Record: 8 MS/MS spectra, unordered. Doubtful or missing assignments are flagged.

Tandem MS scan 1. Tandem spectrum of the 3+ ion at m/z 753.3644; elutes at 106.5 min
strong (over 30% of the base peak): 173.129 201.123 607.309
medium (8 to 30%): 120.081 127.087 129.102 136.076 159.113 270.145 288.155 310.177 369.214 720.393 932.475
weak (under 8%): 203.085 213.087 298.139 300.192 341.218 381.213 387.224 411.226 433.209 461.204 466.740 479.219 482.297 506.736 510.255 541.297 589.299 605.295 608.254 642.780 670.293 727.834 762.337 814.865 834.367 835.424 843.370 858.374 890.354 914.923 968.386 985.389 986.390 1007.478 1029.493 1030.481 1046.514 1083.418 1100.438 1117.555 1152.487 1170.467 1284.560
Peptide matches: unidentified

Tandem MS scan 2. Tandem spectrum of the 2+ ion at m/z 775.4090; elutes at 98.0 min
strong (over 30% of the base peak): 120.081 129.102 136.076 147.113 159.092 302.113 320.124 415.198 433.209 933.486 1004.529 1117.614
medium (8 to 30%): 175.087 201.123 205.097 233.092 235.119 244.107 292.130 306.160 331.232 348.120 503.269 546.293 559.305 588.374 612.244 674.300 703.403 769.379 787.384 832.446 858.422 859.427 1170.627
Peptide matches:
#1 [+27.9949]-GFSLLATEDKEALK (0.75)
#2 GFS[+27.9949]LLATEDKEALK (0.15)
Protein's organism: Homo sapiens
Assigned peaks under the best match: {"147.113": "y1", "331.232": "y3", "588.374": "y5", "703.403": "y6", "832.446": "y7", "933.486": "y8", "1004.529": "y9", "1117.614": "y10", "559.305": "y10++", "233.092": "b2", "320.124": "b3", "433.209": "b4", "546.293": "b5", "129.102": "y1-H2O", "302.113": "b3-H2O", "415.198": "b4-H2O", "205.097": "a2", "292.130": "a3", "201.123": "internal SL", "120.081": "Imm-F"}

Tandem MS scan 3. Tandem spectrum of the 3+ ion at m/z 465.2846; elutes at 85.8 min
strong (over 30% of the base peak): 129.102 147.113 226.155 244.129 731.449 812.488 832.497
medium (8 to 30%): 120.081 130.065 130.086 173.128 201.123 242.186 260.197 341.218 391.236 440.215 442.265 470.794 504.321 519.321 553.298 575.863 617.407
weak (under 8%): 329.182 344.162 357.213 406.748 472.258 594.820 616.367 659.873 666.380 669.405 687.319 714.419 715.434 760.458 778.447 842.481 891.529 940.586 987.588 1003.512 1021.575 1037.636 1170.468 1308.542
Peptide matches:
#1 S[+27.9949]KLPKPVQDLIK (0.60)
#2 SK[+27.9949]LPKPVQDLIK (0.15)
#3 [+27.9949]-SKLPKPVQDLIK (0.10)
Protein's organism: Homo sapiens
Assigned peaks under the best match: {"147.113": "y1", "260.197": "y2", "616.367": "y5", "715.434": "y6", "812.488": "y7", "406.748": "y7++", "940.586": "y8", "470.794": "y8++", "1037.636": "y9", "519.321": "y9++", "575.863": "y10++", "244.129": "b2", "357.213": "b3", "1021.575": "b9", "129.102": "y1-H2O", "130.086": "y1-NH3", "242.186": "y2-H2O", "440.215": "internal PVQD", "553.298": "internal PVQDL", "666.380": "internal PVQDLI"}

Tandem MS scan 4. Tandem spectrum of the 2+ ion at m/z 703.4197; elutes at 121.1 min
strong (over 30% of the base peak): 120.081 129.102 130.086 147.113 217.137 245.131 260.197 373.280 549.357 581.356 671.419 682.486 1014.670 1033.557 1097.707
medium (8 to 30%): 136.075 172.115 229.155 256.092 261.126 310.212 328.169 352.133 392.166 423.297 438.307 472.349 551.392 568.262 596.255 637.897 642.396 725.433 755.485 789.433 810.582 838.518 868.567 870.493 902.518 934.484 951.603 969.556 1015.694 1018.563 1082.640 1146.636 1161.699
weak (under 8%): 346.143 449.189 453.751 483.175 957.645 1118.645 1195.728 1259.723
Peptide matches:
#1 MLM[+15.9949]GFKPLVLLK (0.99)
Calculated mass: 1404.8237 Da
Intensity explained: 83%
Bonds covered: 10 of 11
Protein's organism: Homo sapiens
Assigned peaks: {"147.113": "y1", "260.197": "y2", "373.280": "y3", "472.349": "y4", "682.486": "y6", "810.582": "y7", "957.645": "y8", "1014.670": "y9", "1161.699": "y10", "581.356": "y10++", "637.897": "y11++", "245.131": "b2", "392.166": "b3", "449.189": "b4", "596.255": "b5", "934.484": "b8", "1033.557": "b9", "1146.636": "b10", "1259.723": "b11", "129.102": "y1-H2O", "130.086": "y1-NH3", "1097.707": "y10-CH4SO", "549.357": "y10-CH4SO++", "328.169": "b3-CH4SO", "870.493": "b8-CH4SO", "969.556": "b9-CH4SO", "1082.640": "b10-CH4SO", "1195.728": "b11-CH4SO", "217.137": "a2", "568.262": "a5", "1118.645": "a10", "671.419": "precursor-CH4SO++", "261.126": "internal LM[+15.9949]", "310.212": "internal PLV", "352.133": "internal M[+15.9949]GF", "423.297": "internal PLVL", "438.307": "internal KPLV", "120.081": "Imm-F"}

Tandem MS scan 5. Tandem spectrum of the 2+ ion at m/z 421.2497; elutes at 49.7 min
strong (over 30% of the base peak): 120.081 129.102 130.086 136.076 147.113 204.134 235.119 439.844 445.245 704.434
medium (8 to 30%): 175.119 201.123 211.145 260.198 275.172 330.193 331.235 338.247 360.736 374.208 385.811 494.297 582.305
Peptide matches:
#1 HPLYALK (0.99)
Calculated mass: 840.4858 Da
Intensity explained: 63%
Bonds covered: 6 of 6
Protein's organism: Homo sapiens
Assigned peaks: {"147.113": "y1", "260.198": "y2", "331.235": "y3", "494.297": "y4", "704.434": "y6", "235.119": "b2", "582.305": "b5", "129.102": "y1-H2O", "130.086": "y1-NH3", "330.193": "b3-H2O", "211.145": "internal PL", "374.208": "internal PLY", "445.245": "internal PLYA", "136.076": "Imm-Y"}

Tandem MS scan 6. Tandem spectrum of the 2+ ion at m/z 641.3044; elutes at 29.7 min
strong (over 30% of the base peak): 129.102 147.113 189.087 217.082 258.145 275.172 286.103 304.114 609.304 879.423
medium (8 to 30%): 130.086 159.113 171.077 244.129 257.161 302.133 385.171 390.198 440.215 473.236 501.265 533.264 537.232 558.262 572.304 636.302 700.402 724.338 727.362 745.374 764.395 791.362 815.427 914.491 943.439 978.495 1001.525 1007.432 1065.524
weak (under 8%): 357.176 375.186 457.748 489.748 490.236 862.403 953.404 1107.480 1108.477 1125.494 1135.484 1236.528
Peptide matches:
#1 SESVDKVM[+15.9949]DQK (0.99)
Calculated mass: 1280.5918 Da
Intensity explained: 88%
Bonds covered: 9 of 10
Protein's organism: Homo sapiens
Assigned peaks: {"147.113": "y1", "275.172": "y2", "390.198": "y3", "537.232": "y4", "636.302": "y5", "764.395": "y6", "879.423": "y7", "440.215": "y7++", "978.495": "y8", "489.748": "y8++", "1065.524": "y9", "533.264": "y9++", "217.082": "b2", "304.114": "b3", "745.374": "b7", "1007.432": "b9", "1135.484": "b10", "129.102": "y1-H2O", "130.086": "y1-NH3", "257.161": "y2-H2O", "258.145": "y2-NH3", "473.236": "y4-CH4SO", "572.304": "y5-CH4SO", "700.402": "y6-CH4SO", "815.427": "y7-CH4SO", "862.403": "y7-NH3", "914.491": "y8-CH4SO", "457.748": "y8-CH4SO++", "1001.525": "y9-CH4SO", "501.265": "y9-CH4SO++", "286.103": "b3-H2O", "385.171": "b4-H2O", "727.362": "b7-H2O", "943.439": "b9-CH4SO", "189.087": "a2", "609.304": "precursor-CH4SO++", "244.129": "internal DK", "302.133": "internal SVD", "490.236": "internal DKVM[+15.9949]"}

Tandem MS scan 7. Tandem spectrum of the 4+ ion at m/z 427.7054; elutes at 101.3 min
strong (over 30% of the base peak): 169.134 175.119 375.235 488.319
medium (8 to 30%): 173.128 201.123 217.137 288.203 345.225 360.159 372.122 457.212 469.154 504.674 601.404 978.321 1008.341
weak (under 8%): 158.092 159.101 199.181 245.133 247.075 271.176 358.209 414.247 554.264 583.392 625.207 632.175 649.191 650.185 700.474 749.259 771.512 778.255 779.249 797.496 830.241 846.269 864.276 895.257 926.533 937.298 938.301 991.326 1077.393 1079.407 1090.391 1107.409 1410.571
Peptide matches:
#1 LMDPPSNEAVLLSIR with an iron(III) ion in place of three protons (+52.911 Da) (unlocalised) (0.90)
Protein's organism: Homo sapiens
Assigned peaks: {"175.119": "y1", "288.203": "y2", "375.235": "y3", "488.319": "y4", "601.404": "y5", "700.474": "y6", "771.512": "y7", "245.133": "b2", "360.159": "b3", "457.212": "b4", "554.264": "b5", "937.298": "b8", "1008.341": "b9", "1107.409": "b10", "158.092": "y1-NH3", "271.176": "y2-NH3", "358.209": "y3-NH3", "583.392": "y5-H2O", "217.137": "a2", "1079.407": "a10", "173.128": "internal LS-CO", "201.123": "internal LS", "247.075": "internal MD", "938.301": "b8 iso1"}

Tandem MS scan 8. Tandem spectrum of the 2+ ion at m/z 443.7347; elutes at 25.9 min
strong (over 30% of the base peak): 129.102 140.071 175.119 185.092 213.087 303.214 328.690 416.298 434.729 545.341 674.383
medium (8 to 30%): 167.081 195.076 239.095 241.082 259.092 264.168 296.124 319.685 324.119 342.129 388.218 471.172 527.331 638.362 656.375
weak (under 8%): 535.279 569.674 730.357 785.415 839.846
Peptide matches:
#1 DPEEIRK (0.95)
Calculated mass: 885.4556 Da
Intensity explained: 73%
Bonds covered: 4 of 6
Protein's organism: Homo sapiens
Assigned peaks: {"303.214": "y2", "416.298": "y3", "545.341": "y4", "674.383": "y5", "213.087": "b2", "342.129": "b3", "471.172": "b4", "129.102": "y1-H2O", "527.331": "y4-H2O", "264.168": "y4-H2O++", "656.375": "y5-H2O", "328.690": "y5-H2O++", "195.076": "b2-H2O", "324.119": "b3-H2O", "185.092": "a2", "434.729": "precursor-H2O++", "241.082": "internal EE-H2O", "259.092": "internal EE"}

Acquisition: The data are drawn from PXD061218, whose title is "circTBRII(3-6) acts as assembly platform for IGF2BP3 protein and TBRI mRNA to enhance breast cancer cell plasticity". Sample organism: Homo sapiens. Conditions of this sample: strain: MDA-MB-231; material: cell lysate; extract: RNA pull-down with biotinylated antisense probe, on-bead tryptic digest. Digest: trypsin. For these measurements the instrument was Orbitrap Exploris 480 and fragmentation was done by HCD.